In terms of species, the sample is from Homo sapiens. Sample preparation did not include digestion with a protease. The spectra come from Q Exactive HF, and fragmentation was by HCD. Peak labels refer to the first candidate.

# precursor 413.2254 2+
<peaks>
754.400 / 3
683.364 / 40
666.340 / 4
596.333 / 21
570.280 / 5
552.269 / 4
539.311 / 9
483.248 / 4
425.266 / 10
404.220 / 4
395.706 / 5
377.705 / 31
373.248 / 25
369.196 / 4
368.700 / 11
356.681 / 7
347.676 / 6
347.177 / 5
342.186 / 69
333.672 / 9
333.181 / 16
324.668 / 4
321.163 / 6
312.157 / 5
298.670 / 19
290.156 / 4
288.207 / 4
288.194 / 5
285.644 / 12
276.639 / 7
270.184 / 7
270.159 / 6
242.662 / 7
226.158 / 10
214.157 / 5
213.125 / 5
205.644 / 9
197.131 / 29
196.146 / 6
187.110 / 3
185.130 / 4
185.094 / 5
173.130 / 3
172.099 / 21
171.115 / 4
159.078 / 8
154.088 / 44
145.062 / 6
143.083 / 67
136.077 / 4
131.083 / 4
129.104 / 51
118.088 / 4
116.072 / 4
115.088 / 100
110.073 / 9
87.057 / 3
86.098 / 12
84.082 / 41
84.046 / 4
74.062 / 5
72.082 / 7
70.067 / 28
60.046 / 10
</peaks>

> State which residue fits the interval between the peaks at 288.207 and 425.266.
Here the gap is 137.059, a match for histidine (H) with its residue mass of 137.059.

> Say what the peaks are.
y2 +RL	288.21
y3 +H	425.27
y4 +N	539.31
y4^2+	270.16
y5 +G	596.33
y5^2+	298.67
y6 +S	683.36
y6^2+	342.19
y7 +A	754.40
y7^2+	377.71
b2 +AA	143.08
b7^2+	347.68
y5-NH3^2+	290.16
y6-NH3	666.34
y6-H2O^2+	333.18
y6-NH3^2+	333.67
y7-H2O^2+	368.70
y7-NH3^2+	369.20
a2	115.09
precursor-H2O^2+	404.22
AS-CO internal	131.08
SG internal	145.06
AS internal	159.08
immonium S	60.05
immonium L/I	86.10
immonium N	87.06
immonium H	110.07

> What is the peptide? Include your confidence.
AASGNHRL
Certainty: high

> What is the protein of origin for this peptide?
Uveal autoantigen with coiled-coil domains and ankyrin repeats (UACA, Q9BZF9), residues 531 to 538.